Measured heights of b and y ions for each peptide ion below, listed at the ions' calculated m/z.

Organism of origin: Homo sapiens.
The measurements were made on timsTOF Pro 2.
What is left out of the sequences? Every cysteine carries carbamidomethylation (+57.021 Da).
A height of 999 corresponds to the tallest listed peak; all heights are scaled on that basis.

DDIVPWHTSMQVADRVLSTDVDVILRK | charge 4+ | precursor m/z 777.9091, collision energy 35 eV
• 231.061 353 = b2
• 344.145 999 = b3
• 416.298 140 = y3
• 421.777 624 = y7^2
• 443.214 316 = b4
• 529.382 389 = y4
• 628.450 448 = y5
• 705.330 416 = b12^2
• 743.477 366 = y6
• 842.546 271 = y7
• 900.023 90 = y16^2
• 957.573 181 = y8
• 964.452 221 = b8
• 1058.620 502 = y9
• 1076.528 307 = b19^2
• 1134.042 466 = b20^2
• 1403.708 41 = b25^2

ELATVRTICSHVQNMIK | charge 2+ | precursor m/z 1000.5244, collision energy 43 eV
• 391.237 751 = y3
• 633.339 619 = y5
• 670.388 999 = b6
• 732.407 937 = y6
• 884.520 635 = b8
• 1268.642 287 = b11
• 1367.710 573 = b12

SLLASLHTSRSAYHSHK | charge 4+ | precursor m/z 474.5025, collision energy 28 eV
• 284.172 340 = y2
• 371.204 184 = y3
• 493.252 400 = y8^2
• 508.263 440 = y4
• 536.768 359 = y9^2
• 585.361 144 = b6
• 587.292 512 = y10^2
• 655.821 999 = y11^2
• 712.363 269 = y12^2
• 742.363 87 = y6
• 755.879 640 = y13^2
• 791.398 393 = y14^2
• 829.395 206 = y7
• 847.940 278 = y15^2
• 1072.528 253 = y9
• 1173.576 59 = y10

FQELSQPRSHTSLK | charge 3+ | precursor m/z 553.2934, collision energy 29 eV
• 260.197 199 = y2
• 276.134 206 = b2
• 347.229 330 = y3
• 405.177 181 = b3
• 448.277 203 = y4
• 463.264 212 = y8^2
• 518.261 183 = b4
• 527.294 278 = y9^2
• 570.810 59 = y10^2
• 605.802 253 = b10^2
• 627.352 287 = y11^2
• 691.873 999 = y12^2
• 699.842 255 = b12^2
• 755.902 233 = y13^2
• 925.521 127 = y8

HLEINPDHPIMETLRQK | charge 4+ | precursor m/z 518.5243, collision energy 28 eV
• 251.150 189 = b2
• 323.206 289 = y5^2
• 380.193 301 = b3
• 387.727 66 = y6^2
• 410.203 71 = b7^2
• 431.272 343 = y3
• 478.733 327 = b8^2
• 493.277 218 = b4
• 527.259 230 = b9^2
• 544.357 419 = y4
• 558.316 133 = y9^2
• 583.801 159 = b10^2
• 607.320 483 = b5
• 645.404 679 = y5
• 649.322 246 = b11^2
• 774.447 999 = y6
• 819.400 192 = b7

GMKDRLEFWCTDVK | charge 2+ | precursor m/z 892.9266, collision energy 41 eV
• 361.208 809 = y3
• 432.191 544 = b4
• 462.256 797 = y4
• 588.292 468 = b5
• 808.366 999 = y6
• 830.419 885 = b7
• 955.434 645 = y7
• 1163.567 164 = b9
• 1197.561 708 = y9
• 1353.662 923 = y10
• 1424.645 999 = b11

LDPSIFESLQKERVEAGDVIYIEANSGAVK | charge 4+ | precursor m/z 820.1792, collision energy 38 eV
• 288.161 718 = y6^2
• 374.240 50 = y4
• 444.743 602 = y9^2
• 461.272 417 = y5
• 526.287 351 = b5
• 575.315 135 = y6
• 646.352 653 = y7
• 673.356 296 = b6
• 775.394 999 = y8
• 821.944 432 = b14^2
• 888.479 668 = y9
• 889.430 467 = b8
• 921.983 361 = b16^2
• 946.000 437 = y18^2
• 950.494 407 = b17^2
• 1008.008 487 = b18^2
• 1010.521 261 = y19^2
• 1051.542 477 = y10
• 1057.542 512 = b19^2
• 1114.084 703 = b20^2
• 1130.573 371 = b10
• 1164.626 367 = y11
• 1195.616 572 = b21^2
• 1316.679 291 = b23^2
• 1352.197 301 = b24^2

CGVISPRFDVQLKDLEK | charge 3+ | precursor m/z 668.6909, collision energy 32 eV
• 218.059 275 = b2
• 276.155 243 = y2
• 316.684 159 = y5^2
• 317.128 395 = b3
• 373.226 279 = y6^2
• 389.239 223 = y3
• 430.212 260 = b4
• 486.790 256 = y8^2
• 504.266 146 = y4
• 516.750 150 = b9^2
• 517.244 213 = b5
• 566.284 249 = b10^2
• 630.314 56 = b11^2
• 632.361 92 = y5
• 686.856 305 = b12^2
• 744.414 251 = y12^2
• 745.445 238 = y6
• 750.903 64 = b13^2
• 787.930 999 = y13^2
• 808.417 260 = b14^2
• 844.473 429 = y14^2
• 864.959 240 = b15^2
• 873.504 163 = y7
• 894.007 355 = y15^2
• 917.466 90 = b8
• 922.517 361 = y16^2
• 929.480 137 = b16^2
• 972.572 172 = y8
• 1032.493 51 = b9
• 1087.599 56 = y9
• 1131.562 56 = b10
• 1390.769 47 = y11
• 1615.826 153 = b14